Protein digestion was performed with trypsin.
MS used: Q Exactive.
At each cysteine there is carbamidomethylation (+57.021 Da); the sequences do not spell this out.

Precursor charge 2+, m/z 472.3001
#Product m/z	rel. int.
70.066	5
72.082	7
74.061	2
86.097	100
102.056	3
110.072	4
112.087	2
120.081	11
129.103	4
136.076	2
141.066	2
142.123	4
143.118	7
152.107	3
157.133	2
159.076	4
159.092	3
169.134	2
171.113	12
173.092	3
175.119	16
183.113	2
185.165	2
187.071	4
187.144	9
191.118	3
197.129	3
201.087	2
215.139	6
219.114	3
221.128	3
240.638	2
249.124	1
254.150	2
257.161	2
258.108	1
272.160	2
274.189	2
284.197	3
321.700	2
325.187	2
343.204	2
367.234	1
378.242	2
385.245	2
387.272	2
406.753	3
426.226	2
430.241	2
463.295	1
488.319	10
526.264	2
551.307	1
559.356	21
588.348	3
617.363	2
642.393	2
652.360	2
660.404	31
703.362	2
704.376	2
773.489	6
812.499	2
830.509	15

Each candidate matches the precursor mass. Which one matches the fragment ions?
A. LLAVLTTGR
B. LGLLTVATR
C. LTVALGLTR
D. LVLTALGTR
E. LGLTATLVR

Option: E; peptide: LGLTATLVR. The matched b and y ions number 2 for A, 6 for B, 5 for C, 2 for D and 11 for E.

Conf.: secure
Annotated peaks:
ion	m/z
immonium V	72.08
immonium T	74.06
immonium L/I	86.10
immonium R-NH3	112.09
a2	143.12
b2	171.11
TA internal	173.09
y1	175.12
LT-CO internal	187.14
LT-H2O internal	197.13
LT internal	215.14
GLT-H2O internal	254.15
y2-NH3	257.16
GLT internal	272.16
y2	274.19
b3	284.20
y6-H2O(2+)	321.70
b4-H2O	367.23
y7-H2O(2+)	378.24
b4	385.25
y3	387.27
y8-H2O(2+)	406.75
parent-H2O(2+)	463.30
y4	488.32
y5	559.36
y6-H2O	642.39
y6	660.40
y7	773.49
y8-H2O	812.50
y8	830.51